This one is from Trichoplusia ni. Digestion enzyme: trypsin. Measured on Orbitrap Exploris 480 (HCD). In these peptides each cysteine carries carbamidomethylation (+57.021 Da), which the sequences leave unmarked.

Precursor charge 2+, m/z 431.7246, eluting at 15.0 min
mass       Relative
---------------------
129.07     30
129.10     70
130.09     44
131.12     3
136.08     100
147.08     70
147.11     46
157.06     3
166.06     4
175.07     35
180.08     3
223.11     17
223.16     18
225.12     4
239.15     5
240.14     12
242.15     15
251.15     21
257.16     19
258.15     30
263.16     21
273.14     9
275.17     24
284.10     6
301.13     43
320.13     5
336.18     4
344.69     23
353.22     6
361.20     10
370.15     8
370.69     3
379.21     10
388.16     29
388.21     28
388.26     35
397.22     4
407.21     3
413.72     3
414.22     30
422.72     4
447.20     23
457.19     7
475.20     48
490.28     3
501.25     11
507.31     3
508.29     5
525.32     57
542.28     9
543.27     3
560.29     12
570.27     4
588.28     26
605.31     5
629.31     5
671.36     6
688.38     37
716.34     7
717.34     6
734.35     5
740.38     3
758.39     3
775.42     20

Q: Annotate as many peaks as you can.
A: 147.11 is y1 +K | 275.17 is y2 +Q | 388.26 is y3 +I | 525.32 is y4 +H | 263.16 is y4^2 | 688.38 is y5 +Y | 344.69 is y5^2 | 775.42 is y6 +S | 388.21 is y6^2 | 175.07 is b2 +SS | 475.20 is b4 +YH | 588.28 is b5 +I | 716.34 is b6 +Q | 129.10 is y1-H2O | 130.09 is y1-NH3 | 257.16 is y2-H2O | 258.15 is y2-NH3 | 507.31 is y4-H2O | 508.29 is y4-NH3 | 671.36 is y5-NH3 | 336.18 is y5-NH3^2 | 758.39 is y6-NH3 | 379.21 is y6-H2O^2 | 157.06 is b2-H2O | 320.13 is b3-H2O | 457.19 is b4-H2O | 570.27 is b5-H2O | 147.08 is a2 | 447.20 is a4 | 560.29 is a5 | 422.72 is p-H2O^2 | 223.16 is int HI-CO | 242.15 is int IQ | 251.15 is int HI | 273.14 is int YH-CO | 301.13 is int YH | 370.15 is int SYH-H2O | 388.16 is int SYH | 414.22 is int YHI | 501.25 is int SYHI | 542.28 is int YHIQ | 136.08 is imm(Y)

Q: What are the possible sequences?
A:
1. SSYHIQK, almost certain, 99%

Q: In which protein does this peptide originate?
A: Ribosomal protein L37 (LOC113502613, A0A7E5WH61), residues 25 to 31.

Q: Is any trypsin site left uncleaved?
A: None.